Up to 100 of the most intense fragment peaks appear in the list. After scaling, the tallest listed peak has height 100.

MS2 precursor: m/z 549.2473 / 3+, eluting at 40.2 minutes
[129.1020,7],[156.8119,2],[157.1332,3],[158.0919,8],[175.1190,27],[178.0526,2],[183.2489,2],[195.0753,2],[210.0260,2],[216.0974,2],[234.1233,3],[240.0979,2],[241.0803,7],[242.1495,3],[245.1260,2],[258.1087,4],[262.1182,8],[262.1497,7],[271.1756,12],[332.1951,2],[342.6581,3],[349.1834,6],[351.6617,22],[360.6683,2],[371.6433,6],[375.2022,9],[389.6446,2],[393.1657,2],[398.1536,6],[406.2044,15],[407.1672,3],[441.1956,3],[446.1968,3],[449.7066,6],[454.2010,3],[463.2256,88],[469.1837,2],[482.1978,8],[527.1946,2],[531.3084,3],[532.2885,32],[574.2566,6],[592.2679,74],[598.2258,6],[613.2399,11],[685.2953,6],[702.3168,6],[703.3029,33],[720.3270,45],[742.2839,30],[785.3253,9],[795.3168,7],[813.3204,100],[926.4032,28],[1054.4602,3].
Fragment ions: 175.1190 [y1 +R] | 262.1497 [y2 +S] | 349.1834 [y3 +S] | 406.2044 [y4 +G] | 463.2256 [y5 +G] | 592.2679 [y6 +E] | 720.3270 [y7 +Q] | 360.6683 [y7 2+] | 216.0974 [b2 +SQ] | 482.1978 [b4 +EH] | 613.2399 [b5 +M] | 742.2839 [b6 +E] | 371.6433 [b6 2+] | 813.3204 [b7 +A] | 407.1672 [b7 2+] | 926.4032 [b8 +I] | 1054.4602 [b9 +Q] | 158.0919 [y1-NH3] | 245.1260 [y2-NH3] | 446.1968 [y5-NH3] | 574.2566 [y6-H2O] | 702.3168 [y7-H2O] | 703.3029 [y7-NH3] | 351.6617 [y7-H2O 2+] | 795.3168 [b7-H2O] | 398.1536 [b7-H2O 2+] | 454.2010 [a4] | 785.3253 [a7] | 240.0979 [internal-QE-H2O] | 242.1495 [internal-IQ] | 258.1087 [internal-QE] | 469.1837 [internal-HMEA] | 527.1946 [internal-EHME]
Suggested sequence: SQEHMEAIQEGGSSR
Probability correct: 99%
Precursor mass error: +2.4 ppm | Explained intensity: 82% | Cleavages seen: 12 of 14 | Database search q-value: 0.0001 | Residues the ladder does not order: S1-Q2, E3-H4

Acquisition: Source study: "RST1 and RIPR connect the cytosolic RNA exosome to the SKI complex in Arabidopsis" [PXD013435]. Organism: Arabidopsis thaliana. Peptides were generated by digestion with trypsin. Analysis was carried out on Q Exactive.